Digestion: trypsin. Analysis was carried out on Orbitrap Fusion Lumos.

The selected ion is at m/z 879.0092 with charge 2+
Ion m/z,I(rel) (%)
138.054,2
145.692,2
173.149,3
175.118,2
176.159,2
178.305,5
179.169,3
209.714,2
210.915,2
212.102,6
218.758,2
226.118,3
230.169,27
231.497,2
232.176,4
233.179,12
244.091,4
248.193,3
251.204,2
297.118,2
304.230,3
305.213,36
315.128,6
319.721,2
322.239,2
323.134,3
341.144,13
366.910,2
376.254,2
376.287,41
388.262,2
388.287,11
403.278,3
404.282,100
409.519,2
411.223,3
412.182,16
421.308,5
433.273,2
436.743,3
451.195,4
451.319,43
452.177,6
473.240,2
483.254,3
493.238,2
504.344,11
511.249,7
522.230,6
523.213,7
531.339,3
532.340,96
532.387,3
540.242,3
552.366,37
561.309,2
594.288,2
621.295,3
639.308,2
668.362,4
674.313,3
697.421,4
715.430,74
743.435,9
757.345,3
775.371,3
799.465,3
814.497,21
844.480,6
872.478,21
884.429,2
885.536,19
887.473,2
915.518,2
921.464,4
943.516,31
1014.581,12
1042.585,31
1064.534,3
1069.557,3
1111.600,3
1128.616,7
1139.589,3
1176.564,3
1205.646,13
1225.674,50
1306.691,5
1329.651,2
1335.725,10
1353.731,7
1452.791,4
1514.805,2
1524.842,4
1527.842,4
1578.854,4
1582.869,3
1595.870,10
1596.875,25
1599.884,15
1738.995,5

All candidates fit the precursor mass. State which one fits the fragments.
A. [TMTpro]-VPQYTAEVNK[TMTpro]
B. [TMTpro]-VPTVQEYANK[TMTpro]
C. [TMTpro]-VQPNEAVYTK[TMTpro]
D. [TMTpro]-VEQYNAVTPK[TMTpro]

The answer is C.

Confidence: 0.99
Annotation: 212.102 -> internal PN | 226.118 -> internal QP | 244.091 -> internal NE | 297.118 -> internal NEA-H2O | 305.213 -> intact tag | 315.128 -> internal NEA | 323.134 -> internal PNE-H2O | 341.144 -> internal PNE | 376.287 -> a1 | 404.282 -> b1 | 412.182 -> internal PNEA | 451.319 -> y1 | 504.344 -> a2 | 511.249 -> internal PNEAV | 532.340 -> b2 | 552.366 -> y2 | 668.362 -> y9-H2O++ | 674.313 -> internal PNEAVY | 697.421 -> y3-H2O | 715.430 -> y3 | 743.435 -> b4 | 814.497 -> y4 | 844.480 -> a5 | 872.478 -> b5 | 885.536 -> y5 | 915.518 -> a6 | 943.516 -> b6 | 1014.581 -> y6 | 1042.585 -> b7 | 1111.600 -> y7-NH3 | 1128.616 -> y7 | 1205.646 -> b8 | 1225.674 -> y8 | 1306.691 -> b9 | 1335.725 -> y9-H2O | 1353.731 -> y9